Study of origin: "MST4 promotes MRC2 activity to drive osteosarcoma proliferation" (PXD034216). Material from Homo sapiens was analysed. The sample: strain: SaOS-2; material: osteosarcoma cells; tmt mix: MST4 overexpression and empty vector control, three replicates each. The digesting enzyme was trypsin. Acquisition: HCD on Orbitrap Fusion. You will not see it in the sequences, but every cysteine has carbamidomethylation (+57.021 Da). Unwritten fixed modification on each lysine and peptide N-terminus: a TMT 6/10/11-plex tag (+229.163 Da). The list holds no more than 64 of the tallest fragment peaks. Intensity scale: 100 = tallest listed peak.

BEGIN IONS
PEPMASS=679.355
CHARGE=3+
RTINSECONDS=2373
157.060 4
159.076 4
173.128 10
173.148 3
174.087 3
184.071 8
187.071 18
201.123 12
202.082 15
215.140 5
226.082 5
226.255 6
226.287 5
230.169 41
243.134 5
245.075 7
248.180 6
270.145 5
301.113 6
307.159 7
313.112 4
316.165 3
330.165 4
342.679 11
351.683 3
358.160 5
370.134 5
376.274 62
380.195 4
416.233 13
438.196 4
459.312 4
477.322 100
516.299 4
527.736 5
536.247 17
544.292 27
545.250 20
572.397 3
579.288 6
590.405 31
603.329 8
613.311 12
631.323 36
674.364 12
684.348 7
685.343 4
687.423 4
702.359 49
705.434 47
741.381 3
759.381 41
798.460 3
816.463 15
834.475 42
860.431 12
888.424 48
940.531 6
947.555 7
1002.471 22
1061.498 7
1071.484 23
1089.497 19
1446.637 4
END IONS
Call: GEQSAGENSLEDLTK (confident, 99%)
Molecular formula: C79[13C]8H144N20[15N]2O33
Calculated mass: 2035.0475 Da
Intensity explained: 85%
Taxon: Homo sapiens
Order not shown by the fragments: G1-E2
Interpreted peaks: int. SA 159.076, int. SL-CO 173.128, int. NS-CO 174.087, int. NS-H2O 184.071, int. GE 187.071, int. SL 201.123, int. NS 202.082, int. LT 215.140, whole tag 230.169, int. LE 243.134, int. ED 245.075, int. GEN 301.113, int. SLE 330.165, int. LED 358.160, y1 376.274, b2 416.233, y2-H2O 459.312, y2 477.322, a3 516.299, b3 544.292, y3-H2O 572.397, y3 590.405, a4 603.329, b4-H2O 613.311, b4 631.323, a5 674.364, b5-H2O 684.348, y4-H2O 687.423, b5 702.359, y4 705.434, b6 759.381, y5-H2O 816.463, y5 834.475, a7 860.431, b7 888.424, y6 947.555, b8 1002.471, a9 1061.498, b9-H2O 1071.484, b9 1089.497, b12 1446.637